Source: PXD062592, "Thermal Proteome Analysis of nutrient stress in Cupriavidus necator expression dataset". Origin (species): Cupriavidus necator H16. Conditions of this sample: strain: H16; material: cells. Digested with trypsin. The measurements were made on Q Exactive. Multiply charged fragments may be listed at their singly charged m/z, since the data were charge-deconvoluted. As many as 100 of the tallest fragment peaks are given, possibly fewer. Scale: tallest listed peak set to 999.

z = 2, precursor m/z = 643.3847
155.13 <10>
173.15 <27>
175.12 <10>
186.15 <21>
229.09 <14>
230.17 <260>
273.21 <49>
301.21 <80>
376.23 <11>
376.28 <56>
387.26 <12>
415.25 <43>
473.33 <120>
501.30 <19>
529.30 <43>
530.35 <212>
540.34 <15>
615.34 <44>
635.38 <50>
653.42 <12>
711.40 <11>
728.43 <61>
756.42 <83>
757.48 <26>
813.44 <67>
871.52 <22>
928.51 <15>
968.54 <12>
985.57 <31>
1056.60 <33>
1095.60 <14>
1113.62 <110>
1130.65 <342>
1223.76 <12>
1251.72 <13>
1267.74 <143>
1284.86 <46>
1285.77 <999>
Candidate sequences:
1) (tmt)-ANNNIGPK(tmt), 99%
Monoisotopic mass: 1284.7556 Da
Cleavages seen: 6 of 7
Protein match: Succinate dehydrogenase hydrophobic membrane anchor subunit (sdhD, Q0K8F8)
Position in protein: 2-9
Protein's organism: Cupriavidus necator
Residues the ladder does not order: N4-I5
Peak annotations: 230.17 tag ion, 273.21 a1, 301.21 b1, 376.28 y1, 387.26 a2, 415.25 b2, 473.33 y2, 501.30 a3, 529.30 b3, 530.35 y3, 728.43 a5, 756.42 b5, 757.48 y5, 813.44 b6, 871.52 y6, 968.54 y7-17, 985.57 y7, 1285.77 prec